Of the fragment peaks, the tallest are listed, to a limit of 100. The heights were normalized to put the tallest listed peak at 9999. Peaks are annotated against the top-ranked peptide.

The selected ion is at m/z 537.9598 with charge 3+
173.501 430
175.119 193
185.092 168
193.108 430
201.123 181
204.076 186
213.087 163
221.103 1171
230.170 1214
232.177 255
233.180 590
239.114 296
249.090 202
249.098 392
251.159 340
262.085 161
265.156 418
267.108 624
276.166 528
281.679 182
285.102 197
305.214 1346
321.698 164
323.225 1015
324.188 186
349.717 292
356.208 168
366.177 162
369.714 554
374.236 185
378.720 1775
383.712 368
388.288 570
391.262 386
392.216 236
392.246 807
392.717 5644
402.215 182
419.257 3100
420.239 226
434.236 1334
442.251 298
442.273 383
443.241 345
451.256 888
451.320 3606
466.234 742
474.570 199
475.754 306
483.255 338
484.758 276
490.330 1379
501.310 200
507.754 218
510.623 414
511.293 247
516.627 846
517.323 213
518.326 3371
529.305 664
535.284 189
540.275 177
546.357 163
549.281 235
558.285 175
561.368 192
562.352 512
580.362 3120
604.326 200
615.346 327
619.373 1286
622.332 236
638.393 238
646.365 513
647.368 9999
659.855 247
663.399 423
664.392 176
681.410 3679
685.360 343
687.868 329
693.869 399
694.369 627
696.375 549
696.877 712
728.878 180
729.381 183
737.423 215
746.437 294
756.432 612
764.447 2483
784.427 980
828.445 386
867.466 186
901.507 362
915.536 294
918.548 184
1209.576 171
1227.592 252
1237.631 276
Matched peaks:
175.119,y1 +R
483.255,y8 2+
392.246,b1 +[+304.2071]-S
647.368,b4 +GTP
746.437,b5 +V
442.251,b6 2+ +H
276.166,y5-H2O 2+
619.373,a4
305.214,tag ion
Possible identities: {"[+304.2071]-SGTPVHC[+57.0215]PSPIR": "60%", "something else": "40%"}
Measured neutral mass: 1610.858 Da

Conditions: The sample material stems from Rattus norvegicus. Sample details: material: whole brain. Enzyme: trypsin. How were the spectra acquired? On Orbitrap Fusion, using HCD.